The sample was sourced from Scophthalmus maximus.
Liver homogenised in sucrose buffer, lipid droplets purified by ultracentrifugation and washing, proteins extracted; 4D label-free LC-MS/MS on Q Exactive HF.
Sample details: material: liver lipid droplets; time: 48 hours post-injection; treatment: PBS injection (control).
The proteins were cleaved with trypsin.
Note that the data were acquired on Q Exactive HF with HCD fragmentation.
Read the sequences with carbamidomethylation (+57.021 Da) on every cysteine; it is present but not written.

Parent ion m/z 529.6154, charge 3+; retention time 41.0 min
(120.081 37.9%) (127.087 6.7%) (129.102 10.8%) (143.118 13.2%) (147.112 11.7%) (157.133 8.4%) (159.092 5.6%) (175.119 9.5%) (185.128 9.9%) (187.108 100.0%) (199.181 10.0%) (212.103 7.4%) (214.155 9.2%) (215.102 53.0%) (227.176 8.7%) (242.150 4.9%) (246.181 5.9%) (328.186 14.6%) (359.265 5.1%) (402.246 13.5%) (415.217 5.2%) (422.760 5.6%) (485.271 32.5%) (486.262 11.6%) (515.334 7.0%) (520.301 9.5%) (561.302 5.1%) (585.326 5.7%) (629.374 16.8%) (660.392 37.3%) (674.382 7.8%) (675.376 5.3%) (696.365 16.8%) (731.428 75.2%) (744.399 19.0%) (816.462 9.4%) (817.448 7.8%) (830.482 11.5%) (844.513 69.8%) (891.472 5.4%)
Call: KGEGLPNFDNINIR (prob. 99%)
Modified residues: none | Molecular formula: C69H111N21O22 | Mass error: +2.0 ppm | Backbone bonds with an ion: 7 of 13 | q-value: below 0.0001 | Order not shown by the fragments: K1-L5, P6-N7, N12-I13
Matched peaks: 120.081 -> imm. F, 175.119 -> y1, 402.246 -> y3, 485.271 -> b5, 515.334 -> y4, 629.374 -> y5, 696.365 -> b7, 744.399 -> y6, 891.472 -> y7
Probably mixed in: DVLASDVLVK (2+, m/z 529.81): 147.112 -> y1, 215.102 -> b2, 246.181 -> y2, 328.186 -> b3, 359.265 -> y3, 660.392 -> y6, 731.428 -> y7, 844.513 -> y8